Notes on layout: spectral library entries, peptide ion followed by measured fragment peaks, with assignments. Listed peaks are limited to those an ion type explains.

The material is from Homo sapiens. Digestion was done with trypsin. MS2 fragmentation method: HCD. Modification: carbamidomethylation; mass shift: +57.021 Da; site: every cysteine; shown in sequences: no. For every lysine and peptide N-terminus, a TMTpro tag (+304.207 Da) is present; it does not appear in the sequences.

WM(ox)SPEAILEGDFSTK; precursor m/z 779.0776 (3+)
120.080 62 imm(F)
159.091 5 imm(W)
167.081 6 internal SP-H2O
185.092 8 internal SP
199.107 13 internal PE-CO
199.180 6 internal IL-CO
215.139 11 internal LE-CO
227.102 34 internal PE
227.175 7 internal IL
235.107 8 internal FS
243.133 26 internal LE
284.087 8 internal EGD-H2O
298.139 46 internal PEA
302.098 12 internal EGD
305.214 21 intact tag
314.134 12 internal SPE
385.171 8 internal SPEA
415.181 14 internal LEGD
451.319 74 y1
463.297 14 a1
491.292 34 b1
534.356 5 y2-H2O
552.366 65 y2
574.329 14 b2-CH4SO
638.327 48 b2
639.398 92 y3
661.361 16 b3-CH4SO
697.364 11 a3
707.348 24 b3-H2O
725.359 95 b3
786.466 31 y4
887.455 13 b5-CH4SO
901.492 14 y5
951.454 34 b5
958.512 42 y6
994.494 10 a6
1022.491 100 b6
1069.548 7 y7-H2O
1071.575 10 b7-CH4SO
1087.555 20 y7
1135.574 45 b7
1200.640 8 y8
1248.656 6 b8
1249.662 8 b8 M+1
Confidence: 99%

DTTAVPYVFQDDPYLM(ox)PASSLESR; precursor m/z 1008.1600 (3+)
120.080 16 imm(F)
136.075 11 imm(Y)
169.097 4 internal PA
175.118 9 y1
233.128 31 internal PY-CO
261.123 36 internal PY
262.150 16 y2
276.134 7 internal FQ
305.213 5 intact tag
359.119 4 internal QDD
360.191 16 internal VPY
374.207 6 internal PYL
391.193 4 y3
420.240 9 b1
504.276 3 y4
506.187 5 internal FQDD
521.240 3 internal PYLM(ox)
521.288 6 b2
591.307 6 y5
604.324 4 b3-H2O
622.335 15 b3
665.378 9 a4
675.362 6 b4-H2O
678.339 9 y6
683.835 4 y12(2+)
684.337 4 y12(2+) M+1
693.372 58 b4
764.445 11 a5
792.440 100 b5
846.428 60 y8
929.466 10 y9-CH4SO
993.462 12 y9
1024.559 3 a7
1042.548 6 y10-CH4SO
1052.555 11 b7
1106.549 4 y10
1107.548 4 y10 M+1
1151.623 9 b8
1205.613 3 y11-CH4SO
1302.664 20 y12-CH4SO
1303.667 22 y12-CH4SO M+1
1366.660 8 y12
1367.664 9 y12 M+1
1532.718 4 y14-CH4SO
1533.720 5 y14-CH4SO M+1
Confidence: 99%